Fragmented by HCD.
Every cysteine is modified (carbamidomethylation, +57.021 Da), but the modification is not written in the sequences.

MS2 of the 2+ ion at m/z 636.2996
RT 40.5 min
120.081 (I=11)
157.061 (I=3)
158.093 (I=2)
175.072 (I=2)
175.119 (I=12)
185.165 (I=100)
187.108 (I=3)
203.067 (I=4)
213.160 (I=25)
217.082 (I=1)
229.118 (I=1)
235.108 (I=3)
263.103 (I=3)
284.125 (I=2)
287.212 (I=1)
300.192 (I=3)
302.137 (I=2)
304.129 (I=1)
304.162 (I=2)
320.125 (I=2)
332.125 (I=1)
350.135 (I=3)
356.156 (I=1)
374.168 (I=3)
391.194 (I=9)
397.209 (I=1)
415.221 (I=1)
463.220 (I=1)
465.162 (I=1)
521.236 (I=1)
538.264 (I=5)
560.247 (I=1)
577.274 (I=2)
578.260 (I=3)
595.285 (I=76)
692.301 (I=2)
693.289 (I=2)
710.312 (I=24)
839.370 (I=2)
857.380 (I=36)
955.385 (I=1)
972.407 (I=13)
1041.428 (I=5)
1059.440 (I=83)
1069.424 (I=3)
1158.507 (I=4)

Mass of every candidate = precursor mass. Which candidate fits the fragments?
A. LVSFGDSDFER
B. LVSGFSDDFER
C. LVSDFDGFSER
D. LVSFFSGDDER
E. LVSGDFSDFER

Candidate C.

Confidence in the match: 99%
Identified fragments: y1 175.12, y2 304.16, y3 391.19, y4 538.26, y5 595.29, y6 710.31, y7 857.38, y8 972.41, y9 1059.44, y10 1158.51, b2 213.16, b3 300.19, b4 415.22, y1-NH3 158.09, y3-NH3 374.17, y4-NH3 521.24, y5-H2O 577.27, y5-NH3 578.26, y6-H2O 692.30, y6-NH3 693.29, y7-H2O 839.37, y8-NH3 955.39, y9-H2O 1041.43, b4-H2O 397.21, a2 185.17, internal-SD-CO 175.07, internal-VS 187.11, internal-SD 203.07, internal-SE 217.08, internal-FS 235.11, internal-DF 263.10, internal-VSD-H2O 284.13, internal-VSD 302.14, internal-FDG 320.13, internal-SDF-H2O 332.13, internal-SDF 350.14, internal-SDFD 465.16, F immonium 120.08